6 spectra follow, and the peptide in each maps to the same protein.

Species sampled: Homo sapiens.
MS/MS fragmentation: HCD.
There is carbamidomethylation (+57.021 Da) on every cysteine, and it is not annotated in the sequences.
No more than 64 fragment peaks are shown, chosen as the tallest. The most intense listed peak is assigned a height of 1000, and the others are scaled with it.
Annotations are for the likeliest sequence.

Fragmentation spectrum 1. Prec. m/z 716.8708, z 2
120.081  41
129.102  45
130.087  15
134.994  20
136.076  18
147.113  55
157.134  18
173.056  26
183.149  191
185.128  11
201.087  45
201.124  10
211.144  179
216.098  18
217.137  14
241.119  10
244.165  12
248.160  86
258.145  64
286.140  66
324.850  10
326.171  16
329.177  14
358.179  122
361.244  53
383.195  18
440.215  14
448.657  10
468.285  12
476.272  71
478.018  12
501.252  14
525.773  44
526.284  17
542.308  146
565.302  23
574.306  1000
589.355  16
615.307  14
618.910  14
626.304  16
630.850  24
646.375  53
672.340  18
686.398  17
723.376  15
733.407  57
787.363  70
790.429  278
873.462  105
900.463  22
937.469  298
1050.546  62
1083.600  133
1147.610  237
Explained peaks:
m/z 574.31: y11++
m/z 937.47: y9
m/z 790.43: y8
m/z 1147.61: y11
m/z 183.15: LP-CO internal
m/z 211.14: LP internal
m/z 542.31: y11-CH4SO++
m/z 1083.60: y11-CH4SO
m/z 358.18: PLM(ox) internal
m/z 873.46: y9-CH4SO
m/z 248.16: y2
m/z 476.27: y4
m/z 787.36: b8
m/z 286.14: b3
m/z 258.15: a3
m/z 1050.55: y10
m/z 733.41: y7
m/z 147.11: y1
m/z 646.38: y6
m/z 361.24: y3
m/z 129.10: y1-H2O
m/z 525.77: y10++
m/z 173.06: b2
m/z 630.85: y12++
m/z 565.30: y11-H2O++
m/z 383.20: b4
m/z 589.36: y5
m/z 130.09: y1-NH3
Hits: {"DGLPLM(ox)GSGIDLTK": "very strong"}

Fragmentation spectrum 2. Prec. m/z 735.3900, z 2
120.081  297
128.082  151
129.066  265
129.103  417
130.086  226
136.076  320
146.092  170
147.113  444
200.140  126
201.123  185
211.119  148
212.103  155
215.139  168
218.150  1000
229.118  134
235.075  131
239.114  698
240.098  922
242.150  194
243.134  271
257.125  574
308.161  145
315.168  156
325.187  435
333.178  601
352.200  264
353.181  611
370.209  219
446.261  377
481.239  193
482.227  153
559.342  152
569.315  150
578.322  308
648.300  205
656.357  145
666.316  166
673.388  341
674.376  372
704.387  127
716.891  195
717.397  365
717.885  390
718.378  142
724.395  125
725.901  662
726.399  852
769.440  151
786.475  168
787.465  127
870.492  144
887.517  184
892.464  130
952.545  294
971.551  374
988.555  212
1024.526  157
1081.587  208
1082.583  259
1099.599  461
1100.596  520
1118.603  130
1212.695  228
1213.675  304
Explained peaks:
m/z 218.15: y2
m/z 240.10: b2
m/z 726.40: prec-H2O++
m/z 353.18: b3
m/z 333.18: y3
m/z 1100.60: y10-NH3
m/z 1099.60: y10-H2O
m/z 147.11: y1
m/z 325.19: a3
m/z 129.10: y1-H2O
m/z 446.26: y4
m/z 971.55: y9-NH3
m/z 673.39: y6
m/z 1213.68: y11-NH3
m/z 243.13: IE internal
m/z 1212.70: y11-H2O
m/z 130.09: y1-NH3
m/z 988.56: y9
m/z 242.15: QI internal
m/z 201.12: y2-NH3
m/z 887.52: y8
m/z 215.14: TL internal
m/z 786.48: y7
m/z 666.32: b6-H2O
m/z 1024.53: b9
m/z 315.17: y3-H2O
m/z 212.10: a2
m/z 482.23: b4
m/z 559.34: y5
m/z 769.44: y7-NH3
m/z 656.36: y6-NH3
m/z 870.49: y8-NH3
m/z 229.12: LD internal
m/z 200.14: y2-H2O
Hits: {"(pyro)-QQIETTLNILDAK": "strong"}

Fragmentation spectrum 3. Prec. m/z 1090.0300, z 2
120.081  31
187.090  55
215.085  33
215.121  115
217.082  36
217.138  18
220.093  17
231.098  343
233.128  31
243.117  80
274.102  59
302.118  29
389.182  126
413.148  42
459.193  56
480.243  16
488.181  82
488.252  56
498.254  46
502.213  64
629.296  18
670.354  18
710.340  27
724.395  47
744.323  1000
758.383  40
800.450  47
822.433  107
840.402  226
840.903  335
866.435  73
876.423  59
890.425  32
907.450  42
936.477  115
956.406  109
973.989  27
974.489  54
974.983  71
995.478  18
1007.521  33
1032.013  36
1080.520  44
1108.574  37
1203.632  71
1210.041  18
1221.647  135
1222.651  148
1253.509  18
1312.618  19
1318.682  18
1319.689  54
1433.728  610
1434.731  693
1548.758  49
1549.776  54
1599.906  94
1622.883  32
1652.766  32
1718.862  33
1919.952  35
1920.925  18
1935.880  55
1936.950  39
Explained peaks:
m/z 1434.73: y13 iso1
m/z 1433.73: y13
m/z 231.10: y2
m/z 1222.65: y11 iso1
m/z 1221.65: y11
m/z 866.44: y8
m/z 974.98: b18++
m/z 1203.63: y11-H2O
m/z 274.10: SEG internal
m/z 1549.78: b14-NH3
m/z 1548.76: y14
m/z 724.40: PDLLER internal
m/z 498.25: y5
m/z 1108.57: y10
m/z 1718.86: y16
m/z 710.34: y7
m/z 995.48: y9
m/z 217.14: a2
m/z 480.24: y5-H2O
Hits: {"MISEGLDPDLLERPDAPVPD": "very strong"}

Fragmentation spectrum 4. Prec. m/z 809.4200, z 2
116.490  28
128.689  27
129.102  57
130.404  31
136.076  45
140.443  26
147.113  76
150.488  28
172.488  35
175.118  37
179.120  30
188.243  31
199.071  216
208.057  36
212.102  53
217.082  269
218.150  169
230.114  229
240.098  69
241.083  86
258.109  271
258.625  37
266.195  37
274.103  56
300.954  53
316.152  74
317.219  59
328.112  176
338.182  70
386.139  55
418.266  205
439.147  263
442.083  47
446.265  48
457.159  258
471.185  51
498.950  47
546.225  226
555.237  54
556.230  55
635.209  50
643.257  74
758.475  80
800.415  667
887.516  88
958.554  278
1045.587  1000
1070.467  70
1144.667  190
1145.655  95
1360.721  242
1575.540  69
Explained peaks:
m/z 1045.59: y10
m/z 800.42: prec-H2O++
m/z 958.55: y9
m/z 258.11: b2
m/z 217.08: ES internal
m/z 457.16: b4-NH3
m/z 1360.72: y13
m/z 230.11: a2
m/z 199.07: ES-H2O internal
m/z 418.27: y4
m/z 1144.67: y11
m/z 328.11: b3-NH3
m/z 218.15: y2
m/z 887.52: y8
m/z 241.08: b2-NH3
m/z 758.48: y7
m/z 147.11: y1
m/z 643.26: b6-NH3
m/z 316.15: SEV internal
m/z 1070.47: b10-NH3
m/z 240.10: b2-H2O
m/z 317.22: y3
m/z 129.10: y1-H2O
m/z 556.23: b5-NH3
m/z 555.24: b5-H2O
Hits: {"QESEVSAENILTVAK": "very strong"}

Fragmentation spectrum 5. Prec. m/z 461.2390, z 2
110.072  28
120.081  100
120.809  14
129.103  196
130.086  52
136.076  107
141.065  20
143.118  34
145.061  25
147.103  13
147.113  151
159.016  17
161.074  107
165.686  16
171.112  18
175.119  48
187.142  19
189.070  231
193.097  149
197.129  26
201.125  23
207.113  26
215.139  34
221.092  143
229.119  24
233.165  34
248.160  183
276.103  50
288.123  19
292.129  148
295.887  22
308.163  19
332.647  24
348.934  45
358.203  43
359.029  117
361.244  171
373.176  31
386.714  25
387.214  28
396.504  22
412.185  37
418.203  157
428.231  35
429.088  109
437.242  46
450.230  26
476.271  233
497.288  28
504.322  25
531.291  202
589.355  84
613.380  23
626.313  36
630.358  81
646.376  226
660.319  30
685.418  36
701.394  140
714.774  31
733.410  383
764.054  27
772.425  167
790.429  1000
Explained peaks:
m/z 790.43: y8
m/z 733.41: y7
m/z 476.27: y4
m/z 189.07: b2
m/z 646.38: y6
m/z 129.10: y1-H2O
m/z 248.16: y2
m/z 361.24: y3
m/z 772.43: y8-H2O
m/z 147.11: y1
m/z 161.07: a2
m/z 589.36: y5
m/z 130.09: y1-NH3
m/z 276.10: b3
m/z 358.20: y7-H2O++
m/z 143.12: GI-CO internal
m/z 215.14: LT internal
m/z 197.13: LT-H2O internal
m/z 145.06: GS internal
m/z 386.71: y8-H2O++
m/z 229.12: ID internal
m/z 201.13: ID-CO internal
m/z 187.14: LT-CO internal
m/z 171.11: GI internal
Hits: {"MGSGIDLTK": "very strong"}

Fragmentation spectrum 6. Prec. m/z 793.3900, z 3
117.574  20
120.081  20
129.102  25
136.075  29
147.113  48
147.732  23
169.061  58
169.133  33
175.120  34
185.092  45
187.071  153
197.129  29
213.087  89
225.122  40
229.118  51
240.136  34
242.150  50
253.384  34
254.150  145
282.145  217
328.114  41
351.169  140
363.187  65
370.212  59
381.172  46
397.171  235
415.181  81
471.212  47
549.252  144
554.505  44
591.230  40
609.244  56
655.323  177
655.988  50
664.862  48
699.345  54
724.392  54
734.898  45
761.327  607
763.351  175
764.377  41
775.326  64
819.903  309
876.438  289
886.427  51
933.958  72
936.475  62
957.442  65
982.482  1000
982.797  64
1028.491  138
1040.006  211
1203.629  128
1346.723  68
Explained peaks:
m/z 982.48: b9
m/z 761.33: y7
m/z 819.90: y15++
m/z 876.44: y16++
m/z 397.17: b4-H2O
m/z 282.15: b3-H2O
m/z 1040.01: y19++
m/z 763.35: y14++
m/z 187.07: b2
m/z 549.25: y5
m/z 1028.49: y10
m/z 213.09: DP internal
m/z 415.18: b4
m/z 933.96: y17++
m/z 363.19: y3
m/z 957.44: y9
m/z 169.06: b2-H2O
m/z 609.24: b6-H2O
m/z 229.12: LD internal
m/z 147.11: y1
m/z 381.17: y7++
m/z 185.09: DP-CO internal
m/z 328.11: DPD internal
m/z 169.13: PV-CO internal
m/z 197.13: PV internal
m/z 129.10: y1-H2O
Hits: {"EGLDPDLLERPDAPVPDGESEK": "strong"}

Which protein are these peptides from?
WASH complex subunit 3 (WASHC3, Q9Y3C0).

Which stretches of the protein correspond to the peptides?
DGLPLMGSGIDLTK (4-17), MGSGIDLTK (9-17), QQIETTLNILDAK (60-72), QESEVSAENILTVAK (118-132), MISEGLDPDLLERPDAPVPD (156-175), EGLDPDLLERPDAPVPDGESEK (159-180).

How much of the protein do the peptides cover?
Coverage: 67 of 194 residues, 35%.